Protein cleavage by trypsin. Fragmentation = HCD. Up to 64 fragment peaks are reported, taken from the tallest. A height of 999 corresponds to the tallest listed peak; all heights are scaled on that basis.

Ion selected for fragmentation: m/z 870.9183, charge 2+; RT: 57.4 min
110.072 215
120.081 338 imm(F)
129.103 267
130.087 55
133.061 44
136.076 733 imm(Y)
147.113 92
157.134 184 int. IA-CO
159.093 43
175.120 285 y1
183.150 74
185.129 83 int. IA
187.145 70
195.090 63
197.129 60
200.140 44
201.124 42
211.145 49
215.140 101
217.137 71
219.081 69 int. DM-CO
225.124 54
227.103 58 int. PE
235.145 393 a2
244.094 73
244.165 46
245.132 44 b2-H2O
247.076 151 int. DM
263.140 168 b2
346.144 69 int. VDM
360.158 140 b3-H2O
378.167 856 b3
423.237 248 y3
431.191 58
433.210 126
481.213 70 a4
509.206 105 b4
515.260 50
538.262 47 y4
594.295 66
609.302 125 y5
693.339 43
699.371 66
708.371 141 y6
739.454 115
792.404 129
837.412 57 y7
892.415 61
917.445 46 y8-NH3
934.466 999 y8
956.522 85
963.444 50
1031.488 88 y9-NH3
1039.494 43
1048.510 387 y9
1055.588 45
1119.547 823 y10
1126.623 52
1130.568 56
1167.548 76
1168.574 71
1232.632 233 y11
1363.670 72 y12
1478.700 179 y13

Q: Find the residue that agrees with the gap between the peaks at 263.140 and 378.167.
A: The match is aspartate (D): gap 115.027, residue mass 115.027.

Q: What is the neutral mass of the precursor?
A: Applying (m/z − 1.00728) × 2 yields 1739.822 Da.

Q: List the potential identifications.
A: YVDMIANPEVADTFR
ID confidence: almost certain, 99%
Close rivals: none

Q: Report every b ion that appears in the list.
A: b2, b3 and b4.

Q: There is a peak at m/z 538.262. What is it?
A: That peak, m/z 538.262, is y4: the last 4 residues (DTFR), charge 1+.